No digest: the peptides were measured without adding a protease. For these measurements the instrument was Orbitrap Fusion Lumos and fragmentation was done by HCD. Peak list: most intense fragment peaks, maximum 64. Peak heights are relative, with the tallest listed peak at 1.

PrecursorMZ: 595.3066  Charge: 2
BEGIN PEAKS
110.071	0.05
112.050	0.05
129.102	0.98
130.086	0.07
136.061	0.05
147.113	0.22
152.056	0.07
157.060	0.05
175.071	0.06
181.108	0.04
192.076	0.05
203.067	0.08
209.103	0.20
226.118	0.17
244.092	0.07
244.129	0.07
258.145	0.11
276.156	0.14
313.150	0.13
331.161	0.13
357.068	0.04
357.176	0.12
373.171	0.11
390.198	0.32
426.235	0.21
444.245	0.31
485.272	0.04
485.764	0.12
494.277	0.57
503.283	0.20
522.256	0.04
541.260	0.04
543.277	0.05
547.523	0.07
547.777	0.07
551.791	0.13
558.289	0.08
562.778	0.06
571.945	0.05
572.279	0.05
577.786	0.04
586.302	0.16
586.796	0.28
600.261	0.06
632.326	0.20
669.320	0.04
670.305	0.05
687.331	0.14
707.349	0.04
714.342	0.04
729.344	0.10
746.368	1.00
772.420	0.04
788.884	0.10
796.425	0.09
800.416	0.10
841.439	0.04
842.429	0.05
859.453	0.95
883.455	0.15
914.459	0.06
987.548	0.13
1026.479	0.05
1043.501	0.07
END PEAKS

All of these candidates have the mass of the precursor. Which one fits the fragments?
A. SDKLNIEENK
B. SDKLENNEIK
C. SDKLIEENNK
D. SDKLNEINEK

Answer: D, SDKLNEINEK. Count the b and y ions that match: 15 for A, 13 for B, 11 for C and 19 for D.

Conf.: very strong
Assignments:
ion	m/z
y6	746.37
y1-H2O	129.10
y7	859.45
y8++	494.28
y3	390.20
b4	444.25
precursor-NH3++	586.80
y1	147.11
b4-H2O	426.24
y4	503.28
y5	632.33
precursor-H2O++	586.30
y2	276.16
b6	687.33
b3-H2O	313.15
y9++	551.79
y8	987.55
b3	331.16
LNE internal	357.18
y8-NH3++	485.76
y3-NH3	373.17
y2-H2O	258.15
b7	800.42
y6-NH3	729.34
b5	558.29
b2	203.07
DK internal	244.13
y1-NH3	130.09
NE internal	244.09
b9	1043.50
a2	175.07
b8	914.46
y7-NH3	842.43
y9-NH3++	543.28
b6-NH3	670.31
b9-NH3	1026.48
y7-H2O	841.44
y4-H2O	485.27
a7	772.42
b9++	522.26
b5-NH3	541.26
b6-H2O	669.32